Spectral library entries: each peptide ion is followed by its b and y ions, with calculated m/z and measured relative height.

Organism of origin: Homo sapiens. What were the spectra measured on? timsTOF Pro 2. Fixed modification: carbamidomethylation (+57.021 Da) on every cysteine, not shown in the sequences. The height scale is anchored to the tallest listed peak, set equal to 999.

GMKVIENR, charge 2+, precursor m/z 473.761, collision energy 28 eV
[289.162,43] (y2), [317.164,92] (b3), [416.233,276] (b4), [418.204,197] (y3), [529.317,62] (b5), [531.289,999] (y4)
[630.357,984] (y5), [658.359,74] (b6), [758.452,299] (y6), [772.402,53] (b7)

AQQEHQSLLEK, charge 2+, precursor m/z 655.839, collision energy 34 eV
[328.162,495] (b3), [389.239,523] (y3), [457.204,333] (b4), [502.324,95] (y4), [589.356,495] (y5), [594.263,999] (b5)
[717.414,466] (y6), [722.322,552] (b6), [809.354,599] (b7), [854.473,323] (y7), [922.438,95] (b8), [983.516,837] (y8)
[1035.522,400] (b9), [1111.574,542] (y9), [1164.564,790] (b10)

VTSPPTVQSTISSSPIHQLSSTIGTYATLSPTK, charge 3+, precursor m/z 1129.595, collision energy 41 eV
[345.213,459] (y3), [545.329,609] (y5), [646.377,678] (y6), [682.377,700] (b7), [717.414,264] (y7), [810.436,597] (b8)
[897.468,482] (b9), [902.976,517] (y17++), [981.021,413] (b19++), [1038.547,609] (y10), [1118.576,919] (b22++), [1138.592,999] (y22++)
[1195.134,539] (y23++), [1245.658,299] (y24++), [1402.737,930] (y27++), [1501.788,574] (y29++)

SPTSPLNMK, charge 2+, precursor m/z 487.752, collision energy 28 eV
[286.140,378] (b3), [373.172,126] (b4), [392.196,476] (y3), [470.225,224] (b5), [505.280,191] (y4), [583.309,290] (b6)
[602.333,392] (y5), [689.365,999] (y6), [790.413,840] (y7), [887.466,233] (y8)

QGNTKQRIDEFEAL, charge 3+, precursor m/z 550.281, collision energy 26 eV
[401.178,223] (b4), [585.797,327] (b10++), [659.331,330] (b11++), [723.852,841] (b12++), [759.371,999] (b13++), [1041.544,140] (b9)
[1170.586,125] (b10), [1446.697,65] (b12)

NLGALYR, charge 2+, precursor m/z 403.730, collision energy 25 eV
[338.182,227] (y2), [451.266,135] (y3), [522.303,191] (y4), [579.325,999] (y5), [632.340,189] (b6), [692.409,52] (y6)

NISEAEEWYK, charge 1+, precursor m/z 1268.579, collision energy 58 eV
[496.255,373] (y3), [515.246,578] (b5), [625.298,999] (y4), [754.341,132] (y5), [773.331,505] (b7), [825.378,470] (y6)
[954.420,674] (y7), [959.411,518] (b8), [1041.452,253] (y8), [1122.474,144] (b9)

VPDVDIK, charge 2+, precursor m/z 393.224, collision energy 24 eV
[260.197,460] (y2), [312.155,162] (b3), [375.224,229] (y3), [474.292,191] (y4), [526.251,221] (b5), [589.319,568] (y5)
[686.372,999] (y6)

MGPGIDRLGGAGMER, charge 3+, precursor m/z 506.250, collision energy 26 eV
[435.202,96] (y3), [456.228,145] (b5), [492.223,86] (y4), [513.263,220] (b11++), [531.261,245] (y10++), [563.261,45] (y5)
[587.803,262] (y11++), [616.314,599] (y12++), [620.282,93] (y6), [664.841,593] (y13++), [677.304,251] (y7), [693.351,999] (y14++)
[727.356,162] (b7), [790.388,148] (y8)

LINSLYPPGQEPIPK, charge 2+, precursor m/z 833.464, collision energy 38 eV
[227.175,82] (b2), [244.166,119] (y2), [341.218,97] (b3), [428.250,213] (b4), [454.302,80] (y4), [541.334,178] (b5)
[583.345,124] (y5), [704.398,381] (b6), [711.404,37] (y6), [768.425,81] (y7), [801.451,82] (b7), [865.478,91] (y8)
[962.531,999] (y9), [1083.583,49] (b10), [1125.594,315] (y10), [1212.626,22] (b11), [1238.678,23] (y11), [1309.679,26] (b12)
[1325.710,66] (y12), [1422.763,43] (b13), [1439.753,28] (y13)

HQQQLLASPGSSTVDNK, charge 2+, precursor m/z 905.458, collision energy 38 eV
[394.183,569] (b3), [635.326,220] (b5), [748.410,689] (b6), [819.447,789] (b7), [904.437,599] (y9), [906.479,999] (b8)
[991.469,450] (y10), [1062.506,110] (y11), [1335.665,420] (b13)